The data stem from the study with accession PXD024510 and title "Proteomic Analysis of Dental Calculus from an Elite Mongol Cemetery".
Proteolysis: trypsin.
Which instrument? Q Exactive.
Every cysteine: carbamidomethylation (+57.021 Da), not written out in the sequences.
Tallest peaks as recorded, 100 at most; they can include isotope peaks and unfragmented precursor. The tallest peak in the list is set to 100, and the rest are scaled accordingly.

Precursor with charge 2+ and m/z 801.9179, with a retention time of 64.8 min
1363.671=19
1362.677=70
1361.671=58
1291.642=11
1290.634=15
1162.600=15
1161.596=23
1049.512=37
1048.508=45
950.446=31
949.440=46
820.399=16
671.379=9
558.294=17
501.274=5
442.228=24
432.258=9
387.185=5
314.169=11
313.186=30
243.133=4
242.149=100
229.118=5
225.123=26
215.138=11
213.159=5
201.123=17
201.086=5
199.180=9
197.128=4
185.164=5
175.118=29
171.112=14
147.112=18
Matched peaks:
m/z 147.112: y(1)
m/z 432.258: y(3)
m/z 820.399: y(6)
m/z 949.440: y(7)
m/z 1048.508: y(8)
m/z 1161.596: y(9)
m/z 1290.634: y(10)
m/z 1361.671: y(11)
m/z 242.149: b(2)
m/z 313.186: b(3)
m/z 442.228: b(4)
m/z 225.123: b(2)-NH3
m/z 185.164: int LV-CO
m/z 201.086: int AE
m/z 201.123: int VE-CO
m/z 213.159: int LV
m/z 215.138: int EL-CO
m/z 229.118: int VE
m/z 243.133: int EL
m/z 314.169: int AEL
m/z 950.446: y(7) 13C
m/z 1049.512: y(8) 13C
m/z 1162.600: y(9) 13C
m/z 1291.642: y(10) 13C
m/z 1362.677: y(11) 13C
m/z 1363.671: y(11) 13C2
ID: LQAELVEMQEWVK
Confidence in the match: 0.99
Molecular formula: C72H115N17O22S
Precursor mass error: +5.6 ppm
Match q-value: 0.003
Measured neutral mass: 1601.821 Da